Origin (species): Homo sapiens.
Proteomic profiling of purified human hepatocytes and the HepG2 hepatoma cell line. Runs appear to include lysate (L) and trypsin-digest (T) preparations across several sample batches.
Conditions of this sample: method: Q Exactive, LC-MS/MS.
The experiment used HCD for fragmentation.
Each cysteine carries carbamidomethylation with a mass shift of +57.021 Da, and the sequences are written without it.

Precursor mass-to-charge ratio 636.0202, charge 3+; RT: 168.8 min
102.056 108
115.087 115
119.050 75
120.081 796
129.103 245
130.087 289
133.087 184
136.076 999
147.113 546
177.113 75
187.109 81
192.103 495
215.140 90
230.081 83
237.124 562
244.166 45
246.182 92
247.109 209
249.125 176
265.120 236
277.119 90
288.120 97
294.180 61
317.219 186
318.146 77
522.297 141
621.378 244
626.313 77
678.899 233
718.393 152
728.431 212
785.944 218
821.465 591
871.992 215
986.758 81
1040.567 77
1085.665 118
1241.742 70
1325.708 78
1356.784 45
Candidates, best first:
1. YTADVDGVGTLRLLDAVK | 99%
Molecular formula: C84H140N22O28; Matched intensity: 64%; Bond coverage: 10 of 17; Protein: GDP-mannose 4,6 dehydratase (GMDS, O60547); Position in protein: 123-140; Observed mass: 1905.039 Da; Order not fixed by the main ion series: G7-V8, G9-D15
Ion assignments:
m/z 136.076: immonium Y
m/z 821.465: y16^2+
m/z 237.124: a2
m/z 147.113: y1
m/z 130.087: y1-NH3
m/z 129.103: y1-H2O
m/z 621.378: y12^2+
m/z 265.120: b2
m/z 678.899: y13^2+
m/z 785.944: y15^2+
m/z 871.992: y17^2+
m/z 728.431: y14^2+
m/z 247.109: b2-H2O
m/z 317.219: y3
m/z 1085.665: y10
m/z 288.120: int. TAD
m/z 246.182: y2
m/z 215.140: int. TL
m/z 318.146: b3-H2O
m/z 1356.784: y13